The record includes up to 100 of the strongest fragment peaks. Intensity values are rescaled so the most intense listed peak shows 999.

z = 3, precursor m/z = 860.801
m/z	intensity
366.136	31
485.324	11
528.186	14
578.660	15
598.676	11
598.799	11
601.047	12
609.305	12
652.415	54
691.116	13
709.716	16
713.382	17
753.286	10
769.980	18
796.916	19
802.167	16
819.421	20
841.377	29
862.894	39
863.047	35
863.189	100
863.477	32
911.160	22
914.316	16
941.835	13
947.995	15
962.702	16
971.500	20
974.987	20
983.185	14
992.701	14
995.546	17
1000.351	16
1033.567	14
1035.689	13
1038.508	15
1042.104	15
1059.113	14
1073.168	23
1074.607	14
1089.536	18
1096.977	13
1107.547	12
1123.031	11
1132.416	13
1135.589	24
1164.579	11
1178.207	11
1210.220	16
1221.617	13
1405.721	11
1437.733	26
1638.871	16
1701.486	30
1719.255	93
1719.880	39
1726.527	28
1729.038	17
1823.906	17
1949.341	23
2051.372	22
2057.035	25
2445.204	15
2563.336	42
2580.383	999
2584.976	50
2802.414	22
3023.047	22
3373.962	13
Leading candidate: AGLNVHNSHVTGLHSLPIVSITADK
Est. probability: 60%
Next best: none
Peak identities: b16++ (819.42) | b14 (1437.73) | parent (2580.38)

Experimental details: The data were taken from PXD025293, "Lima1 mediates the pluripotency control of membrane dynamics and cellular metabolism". The sample material stems from Mus musculus. Sample details: treatment: proximity-dependent biotinylation of Lima1 interactors; extract: anti-biotin antibody enrichment of biotinylated peptides. Proteolysis was carried out with trypsin. For these measurements the instrument was timsTOF Pro. Multiply charged fragments may be listed at their singly charged m/z, since the data were charge-deconvoluted.